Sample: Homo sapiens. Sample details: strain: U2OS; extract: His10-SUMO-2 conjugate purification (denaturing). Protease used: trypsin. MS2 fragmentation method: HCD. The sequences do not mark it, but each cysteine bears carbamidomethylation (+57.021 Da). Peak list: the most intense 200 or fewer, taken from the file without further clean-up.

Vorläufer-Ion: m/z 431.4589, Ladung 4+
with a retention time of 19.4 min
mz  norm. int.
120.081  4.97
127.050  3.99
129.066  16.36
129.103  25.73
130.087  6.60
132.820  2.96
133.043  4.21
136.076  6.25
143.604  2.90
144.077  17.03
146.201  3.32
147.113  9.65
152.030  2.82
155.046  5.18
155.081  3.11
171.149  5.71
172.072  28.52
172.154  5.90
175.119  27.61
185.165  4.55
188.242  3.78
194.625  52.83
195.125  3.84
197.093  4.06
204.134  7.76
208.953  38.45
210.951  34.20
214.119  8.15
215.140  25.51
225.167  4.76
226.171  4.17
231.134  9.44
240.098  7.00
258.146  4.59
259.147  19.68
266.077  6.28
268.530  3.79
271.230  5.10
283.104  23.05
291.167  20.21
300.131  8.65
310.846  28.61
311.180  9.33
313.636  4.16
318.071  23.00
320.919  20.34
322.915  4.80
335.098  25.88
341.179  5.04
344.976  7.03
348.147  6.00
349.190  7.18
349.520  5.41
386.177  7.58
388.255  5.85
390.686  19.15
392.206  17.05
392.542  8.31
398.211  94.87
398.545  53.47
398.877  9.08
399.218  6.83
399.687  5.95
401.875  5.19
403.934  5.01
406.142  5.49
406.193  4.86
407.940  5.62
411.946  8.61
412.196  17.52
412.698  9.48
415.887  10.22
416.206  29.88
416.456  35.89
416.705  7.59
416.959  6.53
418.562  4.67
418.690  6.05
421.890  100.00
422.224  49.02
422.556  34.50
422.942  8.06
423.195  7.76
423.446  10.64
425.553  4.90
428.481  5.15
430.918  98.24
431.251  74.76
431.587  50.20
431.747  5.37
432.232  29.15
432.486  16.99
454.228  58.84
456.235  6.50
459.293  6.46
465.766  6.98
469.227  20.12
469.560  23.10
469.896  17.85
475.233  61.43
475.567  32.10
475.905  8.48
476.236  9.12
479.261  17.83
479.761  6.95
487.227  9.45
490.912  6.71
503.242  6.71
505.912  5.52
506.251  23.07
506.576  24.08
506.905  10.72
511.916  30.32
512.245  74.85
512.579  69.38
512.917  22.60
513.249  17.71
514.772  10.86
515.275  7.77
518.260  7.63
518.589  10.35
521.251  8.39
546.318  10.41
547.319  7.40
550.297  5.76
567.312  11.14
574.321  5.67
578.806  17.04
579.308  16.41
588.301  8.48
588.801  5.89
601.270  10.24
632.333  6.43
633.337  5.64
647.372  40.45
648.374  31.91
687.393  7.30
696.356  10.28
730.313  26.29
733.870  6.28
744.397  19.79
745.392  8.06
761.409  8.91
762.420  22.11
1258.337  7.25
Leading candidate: (+43.01)-QQCAFDRKEEGRR (99%)
Modifications: carbamylation on the N-terminus
Chemical formula: C68H111N27O24S
Precursor error: +2.8 ppm
Matched intensity: 30%
Cleavages seen: 9 of 12
Protein: Protein FAM76B (FAM76B, Q5HYJ3)
Position in protein: 108-120
Taxon: Homo sapiens
Order taken from the database: R7-E9, G11-R12
Ion assignments: F immonium 120.081; y(3)+++ 130.087; C(cam) immonium 133.043; a(1) 144.077; b(1) 172.072; y(1) 175.119; y(3)++ 194.625; y(3)++ isotope 195.125; y(4)++ 259.147; b(2)-NH3 283.104; b(2) 300.131; y(7)+++ 310.846; y(7)+++ isotope 311.180; y(8)+++ 349.190; y(9)+++ 398.211; y(9)+++ isotope 398.545; y(9)+++ 2nd isotope 398.877; y(10)+++ 421.890; y(10)+++ isotope 422.224; y(10)+++ 2nd isotope 422.556; y(7)++ 465.766; y(11)+++ 475.233; y(11)+++ isotope 475.567; y(11)+++ 2nd isotope 475.905; y(11)+++ 3rd isotope 476.236; y(9)-NH3++ 588.301; y(9)-NH3++ isotope 588.801; y(10)++ 632.333